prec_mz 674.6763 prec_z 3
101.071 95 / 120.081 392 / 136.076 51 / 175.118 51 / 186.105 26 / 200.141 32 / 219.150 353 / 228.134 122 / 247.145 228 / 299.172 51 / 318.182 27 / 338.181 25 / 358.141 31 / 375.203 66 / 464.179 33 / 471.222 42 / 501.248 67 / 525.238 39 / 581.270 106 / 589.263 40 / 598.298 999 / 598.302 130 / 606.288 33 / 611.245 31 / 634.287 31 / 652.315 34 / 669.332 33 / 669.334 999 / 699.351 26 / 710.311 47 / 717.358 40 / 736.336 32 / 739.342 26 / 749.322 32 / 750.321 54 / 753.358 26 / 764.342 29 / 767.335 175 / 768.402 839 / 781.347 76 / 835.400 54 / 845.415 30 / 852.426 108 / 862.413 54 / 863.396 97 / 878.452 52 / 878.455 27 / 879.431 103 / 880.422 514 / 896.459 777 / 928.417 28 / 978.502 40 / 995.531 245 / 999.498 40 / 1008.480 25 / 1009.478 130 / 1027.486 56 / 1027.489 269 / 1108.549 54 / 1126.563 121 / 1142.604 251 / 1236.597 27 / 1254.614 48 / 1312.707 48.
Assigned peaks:
175.118: y1 +R
338.181: y2 +Y
501.248: y3 +Y
598.298: y4 +P
669.334: y5 +A
768.402: y6 +V
896.459: y7 +Q
995.531: y8 +V
1142.604: y9 +F
1312.707: y11 +GI
247.145: b2 +VF
525.238: b4 +YD
710.311: b6 +GQ
767.335: b7 +G
880.422: b8 +I
1027.489: b9 +F
1126.563: b10 +V
1254.614: b11 +Q
581.270: y4-17
652.315: y5-17
879.431: y7-17
978.502: y8-17
749.322: b7-18
750.321: b7-17
862.413: b8-18
863.396: b8-17
1009.478: b9-18
1108.549: b10-18
1236.597: b11-18
219.150: a2
739.342: a7
852.426: a8
999.498: a9
200.141: int. VQ-28
228.134: int. VQ
299.172: int. QGI
318.182: int. GIF
375.203: int. FVQ
464.179: int. YDGQ
101.071: immonium Q
120.081: immonium F
136.076: immonium Y
What it could be: {"VFYDGQGIFVQVAPYYR": 0.99}
Theoretical neutral mass: 2021.0047 Da | Intensity explained: 90% | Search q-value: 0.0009 | Protein: Vitellogenin-1 (A0A1Z5LIL2) | Protein's organism: Ornithodoros moubata | Precursor neutral mass: 2021.007 Da | Order taken from the database: V1-F2, Y3-D4, G5-Q6

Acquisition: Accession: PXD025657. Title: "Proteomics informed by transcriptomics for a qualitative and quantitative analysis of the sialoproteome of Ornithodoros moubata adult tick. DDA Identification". In terms of species, the sample is from Ornithodoros moubata. Sample conditions: material: saliva; time: adult. Digestion: trypsin. Run on TripleTOF 6600.